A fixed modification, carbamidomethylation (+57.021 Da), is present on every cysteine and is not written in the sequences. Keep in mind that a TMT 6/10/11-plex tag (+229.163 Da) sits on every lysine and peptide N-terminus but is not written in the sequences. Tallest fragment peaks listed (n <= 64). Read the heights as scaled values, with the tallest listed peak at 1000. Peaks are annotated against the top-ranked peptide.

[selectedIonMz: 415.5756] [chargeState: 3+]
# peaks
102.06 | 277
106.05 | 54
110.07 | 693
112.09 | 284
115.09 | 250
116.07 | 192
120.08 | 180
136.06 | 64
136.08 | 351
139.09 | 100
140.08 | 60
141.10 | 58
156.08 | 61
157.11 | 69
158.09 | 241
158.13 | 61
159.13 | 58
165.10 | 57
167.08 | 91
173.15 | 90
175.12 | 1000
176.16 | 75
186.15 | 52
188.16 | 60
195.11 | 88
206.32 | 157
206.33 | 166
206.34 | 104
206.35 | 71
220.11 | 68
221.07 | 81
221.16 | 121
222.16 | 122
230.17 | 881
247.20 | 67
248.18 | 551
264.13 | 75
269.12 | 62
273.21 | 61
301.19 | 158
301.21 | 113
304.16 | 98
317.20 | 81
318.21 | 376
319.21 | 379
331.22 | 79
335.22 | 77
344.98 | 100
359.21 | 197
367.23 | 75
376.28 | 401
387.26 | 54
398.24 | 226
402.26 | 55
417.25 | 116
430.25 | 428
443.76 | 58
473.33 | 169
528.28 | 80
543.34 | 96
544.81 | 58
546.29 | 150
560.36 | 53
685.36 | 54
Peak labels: 175.12 y1 +R; 304.16 y2 +E; 417.25 y3 +I; 546.29 y4 +E; 443.76 y7²⁺ +ALR; 359.21 b1 +E; 430.25 b2 +A; 543.34 b3 +L; 157.11 y1-H2O; 158.09 y1-NH3; 528.28 y4-H2O; 685.36 y5-NH3; 331.22 a1; 402.26 a2; 102.06 imm E; 112.09 imm R-NH3; 230.17 intact tag
Sequence: EALREIER [0.99]
Formula: C50[13C]4H94N15[15N]O17; Share of listed intensity explained: 38%; Residues whose order the peaks leave open: none

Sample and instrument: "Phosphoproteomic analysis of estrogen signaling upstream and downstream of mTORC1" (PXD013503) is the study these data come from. The sample was sourced from Homo sapiens. Experimental condition: strain: MCF-7; material: cells; mixed conditions: estrogen; estrogen plus rapamycin. Instrument | Q Exactive.